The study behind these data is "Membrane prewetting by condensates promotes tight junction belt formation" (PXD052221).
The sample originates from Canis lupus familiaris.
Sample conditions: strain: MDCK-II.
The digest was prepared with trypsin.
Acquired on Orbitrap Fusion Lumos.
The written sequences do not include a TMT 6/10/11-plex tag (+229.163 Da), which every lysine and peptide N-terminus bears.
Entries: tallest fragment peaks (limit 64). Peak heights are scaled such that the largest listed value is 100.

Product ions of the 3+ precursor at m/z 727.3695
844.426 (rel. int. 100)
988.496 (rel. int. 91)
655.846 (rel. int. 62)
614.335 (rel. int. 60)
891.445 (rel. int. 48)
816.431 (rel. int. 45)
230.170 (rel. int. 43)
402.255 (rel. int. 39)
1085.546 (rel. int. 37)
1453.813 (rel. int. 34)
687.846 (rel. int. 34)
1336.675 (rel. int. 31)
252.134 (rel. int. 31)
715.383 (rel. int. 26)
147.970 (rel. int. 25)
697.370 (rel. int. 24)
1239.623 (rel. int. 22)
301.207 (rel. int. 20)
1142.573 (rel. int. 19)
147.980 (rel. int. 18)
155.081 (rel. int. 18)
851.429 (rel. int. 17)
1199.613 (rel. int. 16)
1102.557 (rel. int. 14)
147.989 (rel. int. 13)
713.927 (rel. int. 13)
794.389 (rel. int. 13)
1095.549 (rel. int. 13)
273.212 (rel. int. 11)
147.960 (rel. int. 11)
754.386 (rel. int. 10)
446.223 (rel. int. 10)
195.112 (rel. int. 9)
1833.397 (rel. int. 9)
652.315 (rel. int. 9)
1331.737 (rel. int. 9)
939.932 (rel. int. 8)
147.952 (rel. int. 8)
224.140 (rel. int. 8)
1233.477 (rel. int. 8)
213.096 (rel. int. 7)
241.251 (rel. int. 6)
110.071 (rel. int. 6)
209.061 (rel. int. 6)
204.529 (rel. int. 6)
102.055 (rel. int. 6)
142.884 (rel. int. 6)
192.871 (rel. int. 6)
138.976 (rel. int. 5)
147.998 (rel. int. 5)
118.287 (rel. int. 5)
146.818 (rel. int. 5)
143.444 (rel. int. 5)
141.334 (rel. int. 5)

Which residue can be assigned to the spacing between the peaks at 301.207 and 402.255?
The spacing of 101.048 matches threonine (T), whose residue mass is 101.048.

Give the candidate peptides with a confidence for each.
{"ATPDTEPPGPPPAAGRPEGH": "99%"}

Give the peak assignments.
b6 844.426; y10 988.496; b4 614.335; y9 891.445; a6 816.431; tag ion 230.170; b2 402.255; y11 1085.546; y14 1336.675; int(PPG) 252.134; b5 715.383; b5-H2O 697.370; y13 1239.623; b1 301.207; y12 1142.573; int(PG) 155.081; y8 794.389; b9 1095.549; a1 273.212; y9 2+ 446.223; int(PP) 195.112; y6 652.315; y2 213.096; H immonium 110.071; E immonium 102.055